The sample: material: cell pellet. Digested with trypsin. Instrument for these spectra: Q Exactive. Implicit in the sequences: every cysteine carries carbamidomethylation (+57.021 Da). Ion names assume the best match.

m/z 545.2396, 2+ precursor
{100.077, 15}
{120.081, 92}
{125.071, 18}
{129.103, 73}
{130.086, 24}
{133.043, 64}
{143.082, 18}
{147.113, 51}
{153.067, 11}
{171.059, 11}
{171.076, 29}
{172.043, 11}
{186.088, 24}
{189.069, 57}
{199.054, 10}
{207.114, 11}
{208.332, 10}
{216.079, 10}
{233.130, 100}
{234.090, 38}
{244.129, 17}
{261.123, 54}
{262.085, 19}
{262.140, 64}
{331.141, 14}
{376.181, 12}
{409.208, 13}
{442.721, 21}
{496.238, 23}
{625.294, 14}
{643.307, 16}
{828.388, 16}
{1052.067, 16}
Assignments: 120.081 is imm F, 129.103 is y1-H2O, 130.086 is y1-NH3, 133.043 is a1, 147.113 is y1, 186.088 is int. AN, 234.090 is a2, 244.129 is y2-H2O, 262.085 is b2, 262.140 is y2, 409.208 is y3, 496.238 is y4, 625.294 is y5-H2O, 643.307 is y5, 828.388 is y7
Top hit: CTANFSFDK
Estimated confidence: high, 99%
Error: +4.5 ppm
Matched intensity: 56%
Protein match: Dentilisin complex subunit PrcA (HMPREF9195_01548, A0AA87NR84)
Location: 218-226
Stretches of unproven order: C1-T2, A3-N4